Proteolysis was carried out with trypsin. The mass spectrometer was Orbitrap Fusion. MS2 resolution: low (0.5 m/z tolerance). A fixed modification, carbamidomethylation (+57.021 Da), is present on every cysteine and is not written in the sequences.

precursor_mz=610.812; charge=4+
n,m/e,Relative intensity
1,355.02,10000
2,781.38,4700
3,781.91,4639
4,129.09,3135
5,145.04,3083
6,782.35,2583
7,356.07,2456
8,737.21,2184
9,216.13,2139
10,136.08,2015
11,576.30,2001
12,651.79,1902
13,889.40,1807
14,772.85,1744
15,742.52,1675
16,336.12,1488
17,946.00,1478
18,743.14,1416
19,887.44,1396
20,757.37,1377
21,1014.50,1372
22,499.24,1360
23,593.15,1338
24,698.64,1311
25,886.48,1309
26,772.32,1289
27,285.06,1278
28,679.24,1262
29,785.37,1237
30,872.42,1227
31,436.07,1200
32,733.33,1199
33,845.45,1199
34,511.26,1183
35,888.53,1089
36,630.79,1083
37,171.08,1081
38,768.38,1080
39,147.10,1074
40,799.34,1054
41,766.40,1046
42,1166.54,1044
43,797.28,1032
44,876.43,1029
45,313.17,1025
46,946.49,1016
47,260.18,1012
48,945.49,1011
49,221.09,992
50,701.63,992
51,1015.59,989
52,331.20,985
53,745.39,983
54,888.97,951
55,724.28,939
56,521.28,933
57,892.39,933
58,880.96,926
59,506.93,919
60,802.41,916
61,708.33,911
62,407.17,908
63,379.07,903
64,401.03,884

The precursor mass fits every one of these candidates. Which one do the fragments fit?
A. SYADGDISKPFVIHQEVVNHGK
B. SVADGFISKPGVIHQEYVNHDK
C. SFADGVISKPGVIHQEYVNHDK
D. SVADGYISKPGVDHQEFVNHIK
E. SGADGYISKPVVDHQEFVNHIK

E, which is SGADGYISKPVVDHQEFVNHIK. A count of matched b and y ions gives 6 for A, 4 for B, 4 for C, 12 for D and 23 for E.

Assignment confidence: 0.99
Explained peaks: 781.38 [y13++] | 129.09 [y1-H2O] | 145.04 [b2] | 216.13 [b3] | 136.08 [Y immonium] | 576.30 [y9++] | 946.00 [y16++] | 757.37 [y6] | 1014.50 [y8] | 886.48 [y7] | 785.37 [y21+++] | 733.33 [b8-H2O or y12++] | 845.45 [y14++] | 511.26 [y4] | 147.10 [y1] | 260.18 [y2] | 1015.59 [y8 isotope] | 331.20 [b4] | 888.97 [y15++]